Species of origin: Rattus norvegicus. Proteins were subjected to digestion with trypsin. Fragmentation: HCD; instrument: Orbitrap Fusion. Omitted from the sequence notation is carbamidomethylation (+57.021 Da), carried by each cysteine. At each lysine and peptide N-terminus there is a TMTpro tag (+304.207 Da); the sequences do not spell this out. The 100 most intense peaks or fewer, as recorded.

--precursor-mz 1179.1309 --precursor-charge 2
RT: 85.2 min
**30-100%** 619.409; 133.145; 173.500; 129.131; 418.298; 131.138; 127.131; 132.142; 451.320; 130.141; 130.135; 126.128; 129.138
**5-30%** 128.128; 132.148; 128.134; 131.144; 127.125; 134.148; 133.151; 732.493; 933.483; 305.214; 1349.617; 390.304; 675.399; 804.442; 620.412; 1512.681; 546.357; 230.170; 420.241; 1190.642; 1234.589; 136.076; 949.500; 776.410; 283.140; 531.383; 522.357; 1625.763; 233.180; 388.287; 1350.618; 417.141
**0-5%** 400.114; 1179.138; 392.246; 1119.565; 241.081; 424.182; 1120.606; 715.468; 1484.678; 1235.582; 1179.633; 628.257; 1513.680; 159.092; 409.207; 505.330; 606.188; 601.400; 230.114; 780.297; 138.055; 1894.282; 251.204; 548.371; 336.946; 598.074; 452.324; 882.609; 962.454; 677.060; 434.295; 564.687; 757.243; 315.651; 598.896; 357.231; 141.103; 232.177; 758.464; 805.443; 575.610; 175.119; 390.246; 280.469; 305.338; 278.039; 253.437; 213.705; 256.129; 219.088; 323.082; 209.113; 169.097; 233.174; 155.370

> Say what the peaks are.
451.320 → y1
522.357 → y2
619.409 → y3
732.493 → y4
418.298 → b1
546.357 → b2
675.399 → b3
804.442 → b4
933.483 → b5
1119.565 → b6
1234.589 → b7
1349.617 → b8
1512.681 → b9
1625.763 → b10
434.295 → y1-NH3
505.330 → y2-NH3
601.400 → y3-H2O
715.468 → y4-NH3
390.304 → a1
1484.678 → a9
141.103 → internal PA-CO
169.097 → internal PA
417.141 → internal WDD
136.076 → imm Y
159.092 → imm W
305.214 → cleaved tag
126.128 → reporter ion
127.125 → reporter ion
127.131 → reporter ion
128.128 → reporter ion
128.134 → reporter ion
129.131 → reporter ion
129.138 → reporter ion
130.135 → reporter ion
130.141 → reporter ion
131.138 → reporter ion
131.144 → reporter ion
132.142 → reporter ion
132.148 → reporter ion
133.145 → reporter ion
133.151 → reporter ion
134.148 → reporter ion
452.324 → y1 iso1
620.412 → y3 iso1
805.443 → b4 iso1
1235.582 → b7 iso1
1350.618 → b8 iso1
1513.680 → b9 iso1

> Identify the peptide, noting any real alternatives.
#1 IQEEEWDDYIIPAK [0.99]

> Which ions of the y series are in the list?
y1, y2, y3 and y4.

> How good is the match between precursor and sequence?
Calculation gives m/z 1179.1297, hence an error of +1.0 ppm.

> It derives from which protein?
Rho guanine nucleotide exchange factor 28 (Arhgef28, P0C6P5), residues 597 to 610.